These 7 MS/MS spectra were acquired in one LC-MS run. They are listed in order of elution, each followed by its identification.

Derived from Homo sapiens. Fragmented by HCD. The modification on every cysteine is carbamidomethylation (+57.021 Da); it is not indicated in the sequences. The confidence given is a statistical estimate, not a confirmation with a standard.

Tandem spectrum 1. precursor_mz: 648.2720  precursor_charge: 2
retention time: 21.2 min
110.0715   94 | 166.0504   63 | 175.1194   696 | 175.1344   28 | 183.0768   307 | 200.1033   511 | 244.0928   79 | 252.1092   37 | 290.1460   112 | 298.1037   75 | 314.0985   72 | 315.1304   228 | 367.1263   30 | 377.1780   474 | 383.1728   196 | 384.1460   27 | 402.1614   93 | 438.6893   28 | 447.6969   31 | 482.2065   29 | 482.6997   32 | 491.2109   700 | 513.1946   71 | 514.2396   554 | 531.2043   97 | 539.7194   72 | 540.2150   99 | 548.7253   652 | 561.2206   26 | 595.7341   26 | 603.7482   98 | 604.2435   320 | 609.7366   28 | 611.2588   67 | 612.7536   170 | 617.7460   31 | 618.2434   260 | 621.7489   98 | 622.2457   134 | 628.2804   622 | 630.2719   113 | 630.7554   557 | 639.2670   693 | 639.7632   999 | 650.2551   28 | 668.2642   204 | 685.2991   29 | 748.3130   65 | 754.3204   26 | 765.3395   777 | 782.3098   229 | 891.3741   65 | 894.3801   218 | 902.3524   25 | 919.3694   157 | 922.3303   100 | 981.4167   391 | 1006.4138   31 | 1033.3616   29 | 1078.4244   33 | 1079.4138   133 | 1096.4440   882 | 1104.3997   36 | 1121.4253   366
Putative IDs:
#1 AQDSEHNHSDR | firm, 99%
PTMs: none | Theoretical neutral mass: 1294.5287 Da | Error: +0.6 ppm | Intensity explained: 87% | Protein: Voltage-dependent L-type calcium channel subunit beta-3 (CACNB3, P54284)
Annotated peaks:
y1 175.12
y2 290.15
y3 377.18
y4 514.24
y5 628.28
y6 765.34
y6^2 383.17
y7 894.38
y7^2 447.70
y8 981.42
y8^2 491.21
y9 1096.44
y9^2 548.73
y10^2 612.75
b2 200.10
b3 315.13
b4 402.16
b5 531.20
b6 668.26
b7 782.31
b8 919.37
b10 1121.43
b10^2 561.22
y5-17 611.26
y6-17 748.31
y7-18^2 438.69
y8-18^2 482.21
y8-17^2 482.70
y9-18 1078.42
y9-17 1079.41
y9-18^2 539.72
y9-17^2 540.22
y10-18^2 603.75
y10-17^2 604.24
b2-17 183.08
b3-17 298.10
b5-18 513.19
b6-18 650.26
b10-17 1104.40
a8 891.37
precursor-18^2 639.27
precursor-17^2 639.76
int(QD) 244.09
int(HN) 252.11
immonium H 110.07

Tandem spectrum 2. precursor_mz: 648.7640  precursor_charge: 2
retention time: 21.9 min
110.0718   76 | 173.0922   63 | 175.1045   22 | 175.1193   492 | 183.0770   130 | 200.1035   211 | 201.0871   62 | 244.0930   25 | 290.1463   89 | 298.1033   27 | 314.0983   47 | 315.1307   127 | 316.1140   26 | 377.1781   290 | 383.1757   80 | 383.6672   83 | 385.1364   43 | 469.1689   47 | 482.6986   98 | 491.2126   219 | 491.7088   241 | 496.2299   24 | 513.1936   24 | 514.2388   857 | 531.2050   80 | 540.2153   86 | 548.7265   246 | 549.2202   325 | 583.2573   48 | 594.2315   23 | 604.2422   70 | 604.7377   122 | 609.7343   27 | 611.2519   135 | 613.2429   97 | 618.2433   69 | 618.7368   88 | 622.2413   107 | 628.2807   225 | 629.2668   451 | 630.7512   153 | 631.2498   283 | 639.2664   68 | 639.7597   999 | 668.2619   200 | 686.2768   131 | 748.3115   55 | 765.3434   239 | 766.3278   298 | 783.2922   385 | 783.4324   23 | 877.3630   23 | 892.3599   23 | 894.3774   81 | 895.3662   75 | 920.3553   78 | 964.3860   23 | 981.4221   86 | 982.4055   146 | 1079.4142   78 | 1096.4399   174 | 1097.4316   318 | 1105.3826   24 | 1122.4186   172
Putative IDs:
#1 AQDSEHN(deam)HSDR | firm, 99%
PTMs: deamidation on N7 | Theoretical neutral mass: 1295.5127 Da | Error: +0.6 ppm | Intensity explained: 73% | Protein: Voltage-dependent L-type calcium channel subunit beta-3 (CACNB3, P54284)
Annotated peaks:
y1 175.12
y2 290.15
y3 377.18
y4 514.24
y5 629.27
y6 766.33
y6^2 383.67
y7 895.37
y8 982.41
y8^2 491.71
y9 1097.43
y9^2 549.22
y10^2 613.24
b2 200.10
b3 315.13
b5 531.21
b6 668.26
b7 783.29
b8 920.36
b10 1122.42
y4-18 496.23
y5-18 611.25
y6-18 748.31
y7-18 877.36
y8-18 964.39
y8-18^2 482.70
y9-18 1079.41
y9-18^2 540.22
y10-18^2 604.24
y10-17^2 604.74
b2-17 183.08
b3-17 298.10
b4-17 385.14
b5-18 513.19
b10-17 1105.38
a8 892.36
precursor-18^2 639.76
int(QD) 244.09
int(DSEH) 469.17
immonium H 110.07

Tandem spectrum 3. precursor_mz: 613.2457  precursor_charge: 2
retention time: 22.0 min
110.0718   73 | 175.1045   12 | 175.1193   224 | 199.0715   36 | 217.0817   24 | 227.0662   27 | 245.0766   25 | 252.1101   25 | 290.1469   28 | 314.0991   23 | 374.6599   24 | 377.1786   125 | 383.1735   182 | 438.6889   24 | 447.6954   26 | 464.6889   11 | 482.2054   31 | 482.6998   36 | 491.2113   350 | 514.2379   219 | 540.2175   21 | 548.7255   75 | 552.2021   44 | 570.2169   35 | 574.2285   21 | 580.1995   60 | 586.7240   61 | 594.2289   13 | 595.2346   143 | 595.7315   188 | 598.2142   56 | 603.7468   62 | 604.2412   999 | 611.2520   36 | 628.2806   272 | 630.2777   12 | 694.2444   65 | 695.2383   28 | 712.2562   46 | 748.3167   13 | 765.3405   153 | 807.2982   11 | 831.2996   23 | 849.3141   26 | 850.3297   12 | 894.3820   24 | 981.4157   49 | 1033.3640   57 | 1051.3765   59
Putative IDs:
#1 Q(deam)DSEHNHSDR | firm, 99%
PTMs: deamidation on Q1 | Theoretical neutral mass: 1224.4756 Da | Error: +1.1 ppm | Intensity explained: 84% | Protein: Voltage-dependent L-type calcium channel subunit beta-3 (CACNB3, P54284)
Annotated peaks:
y1 175.12
y2 290.15
y3 377.18
y4 514.24
y5 628.28
y6 765.34
y6^2 383.17
y7 894.38
y7^2 447.70
y8 981.42
y8^2 491.21
y9^2 548.73
b2 245.08
b5 598.21
b6 712.26
b7 849.31
b9 1051.38
y5-17 611.25
y6-17 748.32
y6-17^2 374.66
y7-18^2 438.69
y8-18^2 482.21
y8-17^2 482.70
y9-17^2 540.22
b2-18 227.07
b3-18 314.10
b5-18 580.20
b6-18 694.24
b7-18 831.30
b9-18 1033.36
a2 217.08
a5 570.22
precursor-18^2 604.24
int(HN) 252.11
immonium H 110.07

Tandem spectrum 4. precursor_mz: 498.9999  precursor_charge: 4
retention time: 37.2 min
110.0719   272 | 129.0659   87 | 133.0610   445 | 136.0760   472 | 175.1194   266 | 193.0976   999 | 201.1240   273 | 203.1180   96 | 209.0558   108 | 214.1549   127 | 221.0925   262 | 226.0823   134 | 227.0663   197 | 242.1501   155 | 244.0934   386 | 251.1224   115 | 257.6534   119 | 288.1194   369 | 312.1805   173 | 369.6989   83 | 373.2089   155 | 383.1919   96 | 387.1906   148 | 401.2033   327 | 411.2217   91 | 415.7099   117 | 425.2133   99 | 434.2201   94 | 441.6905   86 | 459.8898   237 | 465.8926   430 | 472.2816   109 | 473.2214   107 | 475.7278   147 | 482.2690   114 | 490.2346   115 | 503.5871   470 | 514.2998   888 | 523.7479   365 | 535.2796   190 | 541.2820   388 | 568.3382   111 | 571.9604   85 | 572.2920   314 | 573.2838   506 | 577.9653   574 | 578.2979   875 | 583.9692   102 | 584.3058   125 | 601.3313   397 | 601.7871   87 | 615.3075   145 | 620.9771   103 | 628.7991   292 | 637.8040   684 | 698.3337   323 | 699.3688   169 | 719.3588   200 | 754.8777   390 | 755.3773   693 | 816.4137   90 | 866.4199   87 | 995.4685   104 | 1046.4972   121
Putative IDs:
#1 N(deam)QQLLGERGEEHSPLER | good, 90%
#2 NQ(deam)QLLGERGEEHSPLER | speculative, 10%
PTMs: deamidation on N1 | Theoretical neutral mass: 1991.9661 Da | Error: +2.2 ppm | Intensity explained: 36% | Protein: Voltage-dependent L-type calcium channel subunit beta-3 (CACNB3, P54284)
Annotated peaks for the first candidate:
y1 175.12
y4 514.30
y4^2 257.65
y5 601.33
y6^2 369.70
y7^2 434.22
y12^2 698.33
y12^3 465.89
y13^2 754.88
y13^3 503.59
y14^3 541.28
y15^3 583.97
b2 244.09
y5-17 584.31
y7-18^2 425.21
b2-18 226.08
b2-17 227.07
immonium H 110.07
y13^2 isotope 755.38

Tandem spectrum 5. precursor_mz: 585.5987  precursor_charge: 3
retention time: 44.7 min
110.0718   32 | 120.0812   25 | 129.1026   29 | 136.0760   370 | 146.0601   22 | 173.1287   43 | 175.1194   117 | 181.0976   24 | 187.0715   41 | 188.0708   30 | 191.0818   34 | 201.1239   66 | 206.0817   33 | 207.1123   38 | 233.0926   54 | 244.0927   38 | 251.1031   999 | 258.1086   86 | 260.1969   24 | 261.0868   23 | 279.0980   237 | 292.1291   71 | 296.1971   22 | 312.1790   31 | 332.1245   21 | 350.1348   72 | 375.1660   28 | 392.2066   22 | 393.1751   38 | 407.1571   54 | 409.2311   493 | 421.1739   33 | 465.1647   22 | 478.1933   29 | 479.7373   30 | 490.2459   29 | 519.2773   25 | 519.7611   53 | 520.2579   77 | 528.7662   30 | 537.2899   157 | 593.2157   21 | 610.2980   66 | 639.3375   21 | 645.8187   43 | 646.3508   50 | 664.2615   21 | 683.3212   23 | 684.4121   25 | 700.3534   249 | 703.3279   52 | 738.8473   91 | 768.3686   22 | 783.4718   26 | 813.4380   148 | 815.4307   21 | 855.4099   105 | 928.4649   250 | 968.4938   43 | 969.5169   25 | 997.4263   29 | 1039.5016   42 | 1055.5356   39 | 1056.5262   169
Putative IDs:
#1 DYADAYQDLYQPHR | firm, 99%
PTMs: none | Theoretical neutral mass: 1753.7696 Da | Error: +2.7 ppm | Intensity explained: 81% | Protein: Voltage-dependent L-type calcium channel subunit beta-3 (CACNB3, P54284)
Annotated peaks:
y1 175.12
y2 312.18
y3 409.23
y4 537.29
y5 700.35
y6 813.44
y7 928.46
y8 1056.53
y8^2 528.77
y9^2 610.30
y10^2 645.82
y11^2 703.33
y12^2 738.85
b2 279.10
b3 350.13
b4 465.16
y3-17 392.21
y4-18 519.28
y4-17 520.26
y5-17 683.32
y8-17 1039.50
y8-18^2 519.76
b2-18 261.09
b3-18 332.12
a2 251.10
int(AD) 187.07
int(QD) 244.09
int(ADA) 258.11
int(YQ) 292.13
int(YQD) 407.16
int(YADA) 421.17
int(DAYQ) 478.19
immonium H 110.07
immonium Y 136.08

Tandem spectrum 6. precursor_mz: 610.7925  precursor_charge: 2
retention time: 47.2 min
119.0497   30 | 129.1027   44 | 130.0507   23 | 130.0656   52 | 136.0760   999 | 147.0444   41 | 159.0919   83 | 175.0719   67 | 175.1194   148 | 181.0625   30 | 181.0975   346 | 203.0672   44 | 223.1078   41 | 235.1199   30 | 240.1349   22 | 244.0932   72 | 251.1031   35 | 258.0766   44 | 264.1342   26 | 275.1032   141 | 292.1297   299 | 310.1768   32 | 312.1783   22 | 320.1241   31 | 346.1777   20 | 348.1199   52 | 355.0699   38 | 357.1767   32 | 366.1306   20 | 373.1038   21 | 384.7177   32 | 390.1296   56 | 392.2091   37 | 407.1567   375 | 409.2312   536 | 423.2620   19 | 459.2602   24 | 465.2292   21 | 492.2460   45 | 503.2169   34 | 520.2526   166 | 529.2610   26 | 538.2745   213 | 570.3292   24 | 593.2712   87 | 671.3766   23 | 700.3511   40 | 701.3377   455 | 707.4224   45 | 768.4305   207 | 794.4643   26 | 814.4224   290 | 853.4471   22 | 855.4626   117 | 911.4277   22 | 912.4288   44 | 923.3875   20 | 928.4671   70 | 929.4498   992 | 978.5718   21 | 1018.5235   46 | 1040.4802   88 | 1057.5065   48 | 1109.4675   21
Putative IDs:
#1 YQDLYQ(deam)PHR | firm, 99%
PTMs: deamidation on Q6 | Theoretical neutral mass: 1219.5622 Da | Error: +6.8 ppm | Intensity explained: 72% | Protein: Voltage-dependent L-type calcium channel subunit beta-3 (CACNB3, P54284)
Annotated peaks:
y1 175.12
y2 312.18
y3 409.23
y4 538.27
y5 701.34
y6 814.42
y7 929.45
y7^2 465.23
y8 1057.51
y8^2 529.26
b2 292.13
b3 407.16
y3-17 392.21
y7-17 912.43
y8-17 1040.48
y8-18^2 520.25
b2-17 275.10
b3-17 390.13
b4-17 503.22
a2 264.13
int(PH) 235.12
int(QD) 244.09
int(QDL) 357.18
immonium Y 136.08

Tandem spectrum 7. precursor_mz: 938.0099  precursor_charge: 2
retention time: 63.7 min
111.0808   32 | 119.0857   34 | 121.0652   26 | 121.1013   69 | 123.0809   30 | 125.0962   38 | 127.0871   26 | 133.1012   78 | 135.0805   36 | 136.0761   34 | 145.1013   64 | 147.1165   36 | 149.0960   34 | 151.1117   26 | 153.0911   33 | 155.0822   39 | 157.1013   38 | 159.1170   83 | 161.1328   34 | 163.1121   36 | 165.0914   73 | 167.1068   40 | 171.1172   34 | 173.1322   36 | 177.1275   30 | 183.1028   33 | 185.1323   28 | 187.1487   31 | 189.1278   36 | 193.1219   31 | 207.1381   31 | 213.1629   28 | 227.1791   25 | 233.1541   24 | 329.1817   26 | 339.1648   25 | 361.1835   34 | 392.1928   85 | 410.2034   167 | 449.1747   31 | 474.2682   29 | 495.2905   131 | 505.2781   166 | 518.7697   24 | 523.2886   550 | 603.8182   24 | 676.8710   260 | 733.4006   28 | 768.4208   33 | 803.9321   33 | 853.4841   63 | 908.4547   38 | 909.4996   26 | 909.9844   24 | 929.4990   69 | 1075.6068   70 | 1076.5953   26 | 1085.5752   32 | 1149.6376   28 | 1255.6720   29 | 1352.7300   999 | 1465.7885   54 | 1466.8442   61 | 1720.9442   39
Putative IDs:
#1 GPPSAIPGLQNQQLLGER | firm, 99%
PTMs: none | Theoretical neutral mass: 1874.0010 Da | Error: +2.3 ppm | Intensity explained: 63% | Protein: Voltage-dependent L-type calcium channel subunit beta-3 (CACNB3, P54284)
Annotated peaks:
y3 361.18
y4 474.27
y9 1085.58
y11 1255.67
y12 1352.73
y12^2 676.87
y13 1465.79
y13^2 733.40
y16 1720.94
y17^2 909.50
b2 155.08
b4 339.16
b5 410.20
b6 523.29
y15-17^2 803.93
b5-18 392.19
b6-18 505.28
a2 127.09
a6 495.29
precursor-17^2 929.50